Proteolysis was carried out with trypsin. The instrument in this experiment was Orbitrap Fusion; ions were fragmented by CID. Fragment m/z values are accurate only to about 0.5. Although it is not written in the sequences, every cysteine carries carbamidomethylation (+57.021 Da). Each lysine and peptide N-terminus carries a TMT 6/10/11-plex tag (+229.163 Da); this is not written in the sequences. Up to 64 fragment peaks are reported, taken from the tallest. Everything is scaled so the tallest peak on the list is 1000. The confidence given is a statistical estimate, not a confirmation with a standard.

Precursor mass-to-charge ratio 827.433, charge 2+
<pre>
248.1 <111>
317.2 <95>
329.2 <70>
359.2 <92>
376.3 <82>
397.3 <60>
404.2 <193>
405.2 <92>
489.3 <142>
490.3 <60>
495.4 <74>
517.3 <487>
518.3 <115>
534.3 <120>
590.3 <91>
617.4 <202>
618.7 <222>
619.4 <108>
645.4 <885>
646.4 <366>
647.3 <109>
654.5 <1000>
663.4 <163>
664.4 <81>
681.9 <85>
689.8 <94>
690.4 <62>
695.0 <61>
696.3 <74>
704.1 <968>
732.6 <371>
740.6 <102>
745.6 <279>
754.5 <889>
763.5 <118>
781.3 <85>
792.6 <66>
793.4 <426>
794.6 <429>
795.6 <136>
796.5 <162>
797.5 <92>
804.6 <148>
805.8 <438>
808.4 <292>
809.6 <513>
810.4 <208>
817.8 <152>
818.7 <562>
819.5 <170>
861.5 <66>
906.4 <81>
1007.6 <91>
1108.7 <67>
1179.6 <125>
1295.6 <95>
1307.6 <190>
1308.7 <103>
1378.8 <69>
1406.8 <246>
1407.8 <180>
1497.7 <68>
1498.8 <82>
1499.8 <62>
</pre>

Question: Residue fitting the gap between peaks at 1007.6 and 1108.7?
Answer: The spacing comes out at 101.1. That corresponds to threonine (T), residue mass 101.0.

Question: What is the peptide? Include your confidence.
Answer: EYRDLTTAGAVTQ
Estimated confidence: 99%
Other possibilities: n/a

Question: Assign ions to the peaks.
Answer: y2 (248.1), y3-H2O (329.2), b1 (359.2), b6-H2O^2 (495.4), b8^2 (590.3), b10^2 (654.5), b11-H2O^2 (695.0), b11^2 (704.1), b12^2 (754.5), b4 (793.4), p-H2O^2 (818.7), y9 (861.5), b5 (906.4), b6 (1007.6), b7 (1108.7), b8 (1179.6), y12 (1295.6), b10 (1307.6), b10 M+1 (1308.7), a11 (1378.8), b11 (1406.8), b11 M+1 (1407.8)

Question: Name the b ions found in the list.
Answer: b1, b4, b5, b6, b7, b8, b10, b11 and b12.